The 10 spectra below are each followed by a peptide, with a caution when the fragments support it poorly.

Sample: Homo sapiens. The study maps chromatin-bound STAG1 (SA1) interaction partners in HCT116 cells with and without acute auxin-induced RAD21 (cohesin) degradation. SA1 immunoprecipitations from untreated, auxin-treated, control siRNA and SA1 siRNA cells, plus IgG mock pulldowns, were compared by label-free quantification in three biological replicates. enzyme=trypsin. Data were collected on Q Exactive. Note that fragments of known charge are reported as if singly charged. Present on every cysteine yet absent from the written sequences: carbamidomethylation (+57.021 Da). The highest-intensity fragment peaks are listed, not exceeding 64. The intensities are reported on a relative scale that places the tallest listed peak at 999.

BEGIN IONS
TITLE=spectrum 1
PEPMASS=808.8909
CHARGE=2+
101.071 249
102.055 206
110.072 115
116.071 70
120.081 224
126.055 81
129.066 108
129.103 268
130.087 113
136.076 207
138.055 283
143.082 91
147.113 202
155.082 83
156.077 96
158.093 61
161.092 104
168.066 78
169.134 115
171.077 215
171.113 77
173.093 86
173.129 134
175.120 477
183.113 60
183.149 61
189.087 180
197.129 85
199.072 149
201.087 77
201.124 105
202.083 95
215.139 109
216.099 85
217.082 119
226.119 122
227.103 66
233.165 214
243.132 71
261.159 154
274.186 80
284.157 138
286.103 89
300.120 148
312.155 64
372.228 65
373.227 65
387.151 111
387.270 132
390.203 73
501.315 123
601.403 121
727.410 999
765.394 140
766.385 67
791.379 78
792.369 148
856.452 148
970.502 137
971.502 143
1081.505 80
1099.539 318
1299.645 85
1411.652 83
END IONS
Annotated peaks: {"175.12": "y1 +R", "274.19": "y2 +V", "387.27": "y3 +L", "501.32": "y4 +N", "727.41": "y6 +PE", "856.45": "y7 +E", "970.50": "y8 +N", "1099.54": "y9 +E", "1299.65": "y11 +SL", "189.09": "b2 +TS", "158.09": "y1-NH3", "1411.65": "y12-NH3", "171.08": "b2-H2O", "300.12": "b3-H2O", "387.15": "b4-H2O", "161.09": "a2", "102.06": "immonium E", "971.50": "y8 iso1"}
Match: TSESLENEPENLVR - 99%
Mods: none; Elemental formula: C66H109N19O28; Monoisotopic mass: 1615.7689 Da; Intensity explained: 41%; Protein match: Chromodomain-helicase-DNA-binding protein 6 (CHD6, Q8TD26); Order not shown by the fragments: T1-S2, S4-L5, P9-E10

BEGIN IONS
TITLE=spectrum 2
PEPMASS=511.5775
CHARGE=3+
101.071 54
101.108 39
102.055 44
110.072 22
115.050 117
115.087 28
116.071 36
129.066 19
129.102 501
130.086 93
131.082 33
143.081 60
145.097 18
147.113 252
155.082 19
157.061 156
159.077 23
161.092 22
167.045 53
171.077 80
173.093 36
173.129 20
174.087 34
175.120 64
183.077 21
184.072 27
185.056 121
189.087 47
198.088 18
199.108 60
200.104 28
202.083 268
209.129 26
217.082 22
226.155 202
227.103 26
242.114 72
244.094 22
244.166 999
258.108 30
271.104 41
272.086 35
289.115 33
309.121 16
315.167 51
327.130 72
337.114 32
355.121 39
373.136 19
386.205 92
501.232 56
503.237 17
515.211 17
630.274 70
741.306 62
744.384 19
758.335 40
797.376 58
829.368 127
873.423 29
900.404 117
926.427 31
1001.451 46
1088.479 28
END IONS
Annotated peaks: {"147.11": "y1 +K", "244.17": "y2 +P", "744.38": "y7", "873.42": "y8 +E", "202.08": "b2 +SN", "289.12": "b3 +S", "129.10": "y1-H2O", "130.09": "y1-NH3", "226.16": "y2-H2O", "184.07": "b2-H2O", "185.06": "b2-NH3", "271.10": "b3-H2O", "272.09": "b3-NH3", "373.14": "b4-NH3", "515.21": "b6-NH3", "174.09": "a2", "115.09": "int AA-CO", "143.08": "int AA", "145.10": "int TA-CO", "155.08": "int TA-H2O", "161.09": "int ST-CO", "171.08": "int ST-H2O", "173.09": "int TA", "189.09": "int ST", "200.10": "int AQ", "258.11": "int QE", "315.17": "int DAK", "386.21": "int DAKA", "101.07": "immonium Q", "101.11": "immonium K", "102.06": "immonium E"}
Match: SNSTAAQEDAKADPK - 90%
Mods: none; Elemental formula: C61H101N19O27; Monoisotopic mass: 1531.7114 Da; Intensity explained: 67%; Protein match: Zinc finger protein 185 (ZNF185, O15231); Order not shown by the fragments: S1-N2, T4-Q7, D9-D13

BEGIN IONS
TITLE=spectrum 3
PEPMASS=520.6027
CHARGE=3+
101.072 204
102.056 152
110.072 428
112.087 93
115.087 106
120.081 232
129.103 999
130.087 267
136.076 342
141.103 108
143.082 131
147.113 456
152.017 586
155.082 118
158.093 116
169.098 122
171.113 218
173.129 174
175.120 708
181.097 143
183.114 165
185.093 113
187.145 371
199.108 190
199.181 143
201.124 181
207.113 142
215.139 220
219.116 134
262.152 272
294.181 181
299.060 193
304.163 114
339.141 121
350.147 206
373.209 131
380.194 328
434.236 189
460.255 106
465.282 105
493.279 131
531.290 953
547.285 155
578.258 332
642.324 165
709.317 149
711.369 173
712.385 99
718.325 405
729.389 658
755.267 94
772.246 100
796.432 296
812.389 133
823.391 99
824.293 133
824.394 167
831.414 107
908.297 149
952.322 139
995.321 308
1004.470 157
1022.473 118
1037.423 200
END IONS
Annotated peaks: {"175.12": "y1 +R", "434.24": "y4 +AST", "531.29": "y5 +P", "729.39": "y7 +PT", "339.14": "b3 +NSH", "718.33": "b7", "831.41": "b8 +L", "158.09": "y1-NH3", "380.19": "int PPAN", "493.28": "int PPANL", "110.07": "immonium H", "112.09": "immonium R-NH3"}
Match: NSHPPANLPTPASTR - 90%
Mods: none; Elemental formula: C66H106N22O22; Monoisotopic mass: 1558.7852 Da; Intensity explained: 29%; Protein match: Isoform 3 of Ligand-dependent corepressor (LCOR, Q96JN0-3); Order not shown by the fragments: N1-H3, P4-N7, P9-T10, A12-T14

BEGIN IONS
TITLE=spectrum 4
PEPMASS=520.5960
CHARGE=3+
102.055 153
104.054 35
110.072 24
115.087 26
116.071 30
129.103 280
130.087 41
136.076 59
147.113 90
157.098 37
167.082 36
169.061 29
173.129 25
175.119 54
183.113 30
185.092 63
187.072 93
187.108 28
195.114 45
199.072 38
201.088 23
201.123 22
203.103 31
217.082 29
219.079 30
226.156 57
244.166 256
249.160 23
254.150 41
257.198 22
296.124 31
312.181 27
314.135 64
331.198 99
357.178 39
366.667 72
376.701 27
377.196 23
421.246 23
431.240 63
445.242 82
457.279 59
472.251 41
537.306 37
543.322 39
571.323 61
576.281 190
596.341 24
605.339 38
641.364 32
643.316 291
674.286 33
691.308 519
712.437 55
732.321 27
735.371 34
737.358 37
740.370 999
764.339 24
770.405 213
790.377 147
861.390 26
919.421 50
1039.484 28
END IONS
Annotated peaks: {"147.11": "y1 +K", "244.17": "y2 +P", "331.20": "y3 +S", "445.24": "y4 +N", "576.28": "y5 +M", "691.31": "y6 +D", "790.38": "y7 +V", "919.42": "y8 +E", "257.20": "b2 +KK", "129.10": "b2 2+", "457.28": "b4 +AE", "641.36": "b6 +PS", "770.41": "b7 +E", "130.09": "y1-NH3", "226.16": "y2-H2O", "157.10": "y3-H2O 2+", "674.29": "y6-NH3", "537.31": "b5-NH3", "312.18": "b6-H2O 2+", "376.70": "b7-H2O 2+", "377.20": "b7-NH3 2+", "167.08": "int PS-H2O", "185.09": "int PS", "199.07": "int SE-H2O", "201.09": "int AE", "217.08": "int SE", "296.12": "int EPS-H2O", "314.14": "int EPS", "102.06": "immonium E", "104.05": "immonium M"}
Match: KKAEPSEVDMNSPK - 99%
Mods: none; Elemental formula: C65H110N18O24S; Monoisotopic mass: 1558.7661 Da; Intensity explained: 53%; Protein match: Nucleolar RNA helicase 2 (DDX21, Q9NR30); Order not shown by the fragments: A3-E4, P5-S6

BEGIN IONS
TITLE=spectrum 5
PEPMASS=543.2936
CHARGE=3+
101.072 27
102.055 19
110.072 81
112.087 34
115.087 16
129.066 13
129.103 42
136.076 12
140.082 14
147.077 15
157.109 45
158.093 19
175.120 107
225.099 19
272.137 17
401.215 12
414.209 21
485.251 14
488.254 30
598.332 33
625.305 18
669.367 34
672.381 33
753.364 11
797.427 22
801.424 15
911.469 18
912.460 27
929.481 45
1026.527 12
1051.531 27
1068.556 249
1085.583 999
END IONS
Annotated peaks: no assignments
Match: no peptide assigned

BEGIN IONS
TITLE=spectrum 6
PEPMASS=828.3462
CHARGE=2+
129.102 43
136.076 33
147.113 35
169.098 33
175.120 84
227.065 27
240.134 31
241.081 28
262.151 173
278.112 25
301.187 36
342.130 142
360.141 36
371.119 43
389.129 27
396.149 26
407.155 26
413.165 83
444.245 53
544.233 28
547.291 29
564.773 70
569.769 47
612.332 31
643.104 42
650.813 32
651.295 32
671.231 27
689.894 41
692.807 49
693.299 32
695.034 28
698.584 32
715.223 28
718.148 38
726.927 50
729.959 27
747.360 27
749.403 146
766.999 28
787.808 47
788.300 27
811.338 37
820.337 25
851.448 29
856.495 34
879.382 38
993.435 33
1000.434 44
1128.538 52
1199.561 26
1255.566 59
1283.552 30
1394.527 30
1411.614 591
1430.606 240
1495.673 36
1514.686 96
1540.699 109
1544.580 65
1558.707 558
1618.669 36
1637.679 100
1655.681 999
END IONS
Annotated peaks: {"175.12": "y1 +R", "262.15": "y2 +S", "547.29": "y4 +RE", "569.77": "y9 2+", "1411.61": "y12 +SGE", "389.13": "b4", "1394.53": "b12", "879.38": "y7-NH3", "993.44": "y8-NH3", "227.07": "b2-H2O", "371.12": "b4-H2O", "1655.68": "p", "136.08": "immonium Y"}
Match: (+42.01)-SDSGEQNYGERESR - 90%
Mods: acetylation on the N-terminus; Elemental formula: C64H98N22O30; Monoisotopic mass: 1654.6819 Da; Intensity explained: 42%; Protein match: Transformer-2 protein homolog beta (TRA2B, P62995); Order not shown by the fragments: S1-D2, S3-G4, Q6-E10, R11-E12

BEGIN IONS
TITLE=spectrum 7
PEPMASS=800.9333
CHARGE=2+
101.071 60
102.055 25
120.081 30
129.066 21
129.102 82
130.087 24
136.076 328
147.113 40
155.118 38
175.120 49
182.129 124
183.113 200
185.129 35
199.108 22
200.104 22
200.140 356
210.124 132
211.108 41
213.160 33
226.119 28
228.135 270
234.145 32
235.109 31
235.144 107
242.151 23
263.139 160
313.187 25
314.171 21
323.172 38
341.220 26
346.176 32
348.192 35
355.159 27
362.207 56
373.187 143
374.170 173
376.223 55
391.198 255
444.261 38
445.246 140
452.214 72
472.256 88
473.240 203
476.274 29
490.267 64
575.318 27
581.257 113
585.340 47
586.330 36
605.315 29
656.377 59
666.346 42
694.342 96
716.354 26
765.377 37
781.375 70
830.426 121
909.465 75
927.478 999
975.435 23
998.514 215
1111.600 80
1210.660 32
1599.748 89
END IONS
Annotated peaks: {"147.11": "y1 +K", "376.22": "y3 +TQ", "490.27": "y4 +N", "927.48": "b8", "1111.60": "b10 +LA", "129.10": "y1-H2O", "130.09": "y1-NH3", "472.26": "y4-H2O", "473.24": "y4-NH3", "656.38": "y6-H2O", "909.47": "b8-H2O", "101.07": "immonium Q", "102.06": "immonium E"}
Match: TLQNLEEVLANTQK - 90%
Mods: none; Elemental formula: C68H117N19O25; Monoisotopic mass: 1599.8468 Da; Intensity explained: 31%; Protein match: Cancer-associated gene 1 protein (CAGE1, Q8TC20); Order not shown by the fragments: T1-V8, L9-A10, T12-Q13

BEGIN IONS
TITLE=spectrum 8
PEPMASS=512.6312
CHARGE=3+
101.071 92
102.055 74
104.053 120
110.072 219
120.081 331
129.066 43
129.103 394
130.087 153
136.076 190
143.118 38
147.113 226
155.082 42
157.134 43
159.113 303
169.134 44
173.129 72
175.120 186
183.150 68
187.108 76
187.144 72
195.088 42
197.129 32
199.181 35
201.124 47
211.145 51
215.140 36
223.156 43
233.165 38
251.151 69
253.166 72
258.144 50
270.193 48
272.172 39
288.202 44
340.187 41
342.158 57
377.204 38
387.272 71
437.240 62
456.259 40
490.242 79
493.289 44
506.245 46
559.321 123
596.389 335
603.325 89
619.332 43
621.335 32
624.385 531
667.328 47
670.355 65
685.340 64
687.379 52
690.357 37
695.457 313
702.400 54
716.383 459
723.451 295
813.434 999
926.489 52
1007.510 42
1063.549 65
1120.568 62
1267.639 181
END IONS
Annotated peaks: {"147.11": "y1 +K", "377.20": "y3 +TE", "506.25": "y4 +E", "619.33": "y5 +L", "716.38": "y6 +P", "813.43": "y7 +P", "270.19": "b2 +LR", "624.39": "b6", "723.45": "b7 +V", "129.10": "y1-H2O", "130.09": "y1-NH3", "258.14": "y2-H2O", "253.17": "b2-NH3", "175.12": "b3-H2O 2+", "493.29": "b5-H2O", "596.39": "a6", "695.46": "a7", "155.08": "int PG", "169.13": "int VP-CO", "173.13": "int SL-CO", "183.15": "int PL-CO", "197.13": "int VP", "201.12": "int SL", "211.15": "int PL", "340.19": "int PLE", "437.24": "int PPLE", "667.33": "int PPLETE", "102.06": "immonium E"}
Match: LRPGSLVPPLETEK - 99%
Mods: none; Elemental formula: C69H118N18O21; Monoisotopic mass: 1534.8719 Da; Intensity explained: 61%; Protein match: Helicase SRCAP (SRCAP, Q6ZRS2); Order not shown by the fragments: L1-R2, P3-L6, T12-E13

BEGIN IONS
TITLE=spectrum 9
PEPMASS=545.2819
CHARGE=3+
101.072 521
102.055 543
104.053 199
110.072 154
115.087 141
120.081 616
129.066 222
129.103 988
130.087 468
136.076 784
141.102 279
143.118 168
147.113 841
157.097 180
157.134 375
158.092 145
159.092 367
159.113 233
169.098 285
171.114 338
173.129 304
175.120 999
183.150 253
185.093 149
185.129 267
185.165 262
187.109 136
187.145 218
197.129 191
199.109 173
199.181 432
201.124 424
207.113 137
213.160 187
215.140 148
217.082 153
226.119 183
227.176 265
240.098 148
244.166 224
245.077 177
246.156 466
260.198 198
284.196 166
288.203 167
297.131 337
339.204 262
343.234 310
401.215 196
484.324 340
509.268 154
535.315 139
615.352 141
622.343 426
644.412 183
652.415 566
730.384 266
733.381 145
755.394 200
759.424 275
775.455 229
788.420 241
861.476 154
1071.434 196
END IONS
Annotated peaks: {"147.11": "y1 +K", "260.20": "y2 +L", "535.32": "y5 +SST", "622.34": "y6 +S", "199.11": "b2 +TP", "755.39": "b8", "129.10": "y1-H2O", "130.09": "y1-NH3", "343.23": "y3-H2O", "733.38": "y7-NH3", "509.27": "b6-H2O", "171.11": "a2", "284.20": "a3", "101.07": "immonium Q", "102.06": "immonium E"}
Match: TPLGASLDEQSSSTLK - 90%
Mods: none; Elemental formula: C68H116N18O28; Monoisotopic mass: 1632.8206 Da; Intensity explained: 29%; Protein match: Protein ITPRID2 (ITPRID2, P28290); Order not shown by the fragments: T1-P2, L3-D8, E9-Q10, S12-T14

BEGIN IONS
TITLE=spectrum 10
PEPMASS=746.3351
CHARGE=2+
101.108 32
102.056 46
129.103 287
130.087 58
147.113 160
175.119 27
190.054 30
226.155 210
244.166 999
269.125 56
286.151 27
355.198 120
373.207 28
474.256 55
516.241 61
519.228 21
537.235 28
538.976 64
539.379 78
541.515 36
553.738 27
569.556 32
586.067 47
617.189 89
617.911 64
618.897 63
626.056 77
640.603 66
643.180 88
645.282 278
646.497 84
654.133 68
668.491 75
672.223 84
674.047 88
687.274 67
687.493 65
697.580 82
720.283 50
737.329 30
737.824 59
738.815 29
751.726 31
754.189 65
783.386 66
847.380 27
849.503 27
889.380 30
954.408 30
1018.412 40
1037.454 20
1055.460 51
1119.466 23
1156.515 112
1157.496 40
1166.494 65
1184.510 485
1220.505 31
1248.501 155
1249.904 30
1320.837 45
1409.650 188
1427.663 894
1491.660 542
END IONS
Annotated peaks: {"147.11": "y1 +K", "244.17": "y2 +P", "373.21": "y3 +E", "474.26": "y4 +T", "847.38": "y7 +PM(+15.99)E", "286.15": "b2 +ER", "516.24": "b4 +TE", "645.28": "b5 +E", "889.38": "b7 +PM(+15.99)", "1018.41": "b8 +E", "1119.47": "b9 +T", "1248.50": "b10 +E", "129.10": "y1-H2O", "130.09": "y1-NH3", "226.16": "y2-H2O", "355.20": "y3-H2O", "783.39": "y7-CH4SO", "269.13": "b2-NH3", "1055.46": "b9-CH4SO", "1184.51": "b10-CH4SO", "102.06": "a1", "1220.51": "a10", "737.33": "p-H2O 2+", "737.82": "p-NH3 2+", "1491.66": "p", "101.11": "immonium K"}
Match: ERTEEPM(+15.99)ETEPK - 99%
Mods: oxidation on M7; Elemental formula: C60H98N16O26S; Monoisotopic mass: 1490.6559 Da; Intensity explained: 56%; Protein match: Chromodomain-helicase-DNA-binding protein 4 (CHD4, Q14839); Order not shown by the fragments: E1-R2, T3-E4, P6-M7